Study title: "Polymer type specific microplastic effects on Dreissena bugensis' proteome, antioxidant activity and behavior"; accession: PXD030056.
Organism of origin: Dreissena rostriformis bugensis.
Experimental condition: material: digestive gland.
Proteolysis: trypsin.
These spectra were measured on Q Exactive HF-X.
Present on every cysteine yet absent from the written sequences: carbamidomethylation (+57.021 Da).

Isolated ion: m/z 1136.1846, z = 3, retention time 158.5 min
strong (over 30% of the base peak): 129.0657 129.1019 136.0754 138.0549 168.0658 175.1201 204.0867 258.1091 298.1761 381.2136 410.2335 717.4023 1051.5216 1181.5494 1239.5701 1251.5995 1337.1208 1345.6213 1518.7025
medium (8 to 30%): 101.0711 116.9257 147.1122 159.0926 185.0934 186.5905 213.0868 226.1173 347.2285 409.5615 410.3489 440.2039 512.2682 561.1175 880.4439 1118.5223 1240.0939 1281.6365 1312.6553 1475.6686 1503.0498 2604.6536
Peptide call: AGELSGSDPDYAMRDLYNSIAEGNYPSWSLK 0.90
Modified residues: none | Mass error: -4.1 ppm | Stretches of unproven order: A1-G2, S5-D8, P9-D10, Y11-I20, A21-E22, G23-N24, P26-W28, S29-L30
Marked peaks:
y1: 147.1122
y3: 347.2285
y6: 717.4023
y7: 880.4439
y9: 1051.5216
y11: 1251.5995
y21^2+: 1239.5701
y23^2+: 1345.6213
y27^2+: 1518.7025
b2: 129.0657
b3: 258.1091
y1-H2O: 129.1019
y23-NH3^2+: 1337.1208
a2: 101.0711
internal PS: 185.0934
internal DP: 213.0868
imm. Y: 136.0754
imm. W: 159.0926